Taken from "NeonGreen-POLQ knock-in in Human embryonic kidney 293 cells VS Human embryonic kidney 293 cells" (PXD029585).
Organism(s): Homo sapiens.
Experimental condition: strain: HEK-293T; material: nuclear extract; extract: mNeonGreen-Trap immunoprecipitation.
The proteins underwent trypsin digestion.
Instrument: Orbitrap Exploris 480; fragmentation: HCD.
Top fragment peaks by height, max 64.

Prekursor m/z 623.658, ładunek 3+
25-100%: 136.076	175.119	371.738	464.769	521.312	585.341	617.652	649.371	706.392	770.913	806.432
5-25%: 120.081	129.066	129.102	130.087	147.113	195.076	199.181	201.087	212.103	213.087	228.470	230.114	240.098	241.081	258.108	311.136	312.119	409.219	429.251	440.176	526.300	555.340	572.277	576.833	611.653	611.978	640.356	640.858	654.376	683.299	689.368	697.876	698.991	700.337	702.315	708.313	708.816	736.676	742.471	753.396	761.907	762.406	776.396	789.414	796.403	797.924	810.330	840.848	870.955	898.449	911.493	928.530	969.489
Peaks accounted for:
| m/z | ion |
|---|---|
| 175.119 | y1 |
| 742.471 | y7 |
| 371.738 | y7++ |
| 429.251 | y8++ |
| 928.530 | y9 |
| 464.769 | y9++ |
| 521.312 | y10++ |
| 585.341 | y11++ |
| 649.371 | y12++ |
| 706.392 | y13++ |
| 770.913 | y14++ |
| 806.432 | y15++ |
| 870.955 | y16++ |
| 258.108 | b2 |
| 555.340 | y5-NH3 |
| 576.833 | y11-NH3++ |
| 640.858 | y12-NH3++ |
| 697.876 | y13-NH3++ |
| 761.907 | y14-H2O++ |
| 762.406 | y14-NH3++ |
| 797.924 | y15-NH3++ |
| 240.098 | b2-H2O |
| 241.081 | b2-NH3 |
| 311.136 | b3-H2O |
| 312.119 | b3-NH3 |
| 440.176 | b4-H2O |
| 810.330 | b7-H2O |
| 230.114 | a2 |
| 617.652 | parent-H2O+++ |
| 129.066 | internal-AG |
| 201.087 | internal-EA |
Candidates, best first:
1. QEAENQQLADAVLAGRR (99%)
Formula: C76H129N27O28
Explained intensity: 66%
Bonds covered: 11 of 16
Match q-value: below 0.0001
Source protein: Polyamine-modulated factor 1 (PMF1, Q6P1K2)
Position in protein: 155-171
Order taken from the database: A11-R16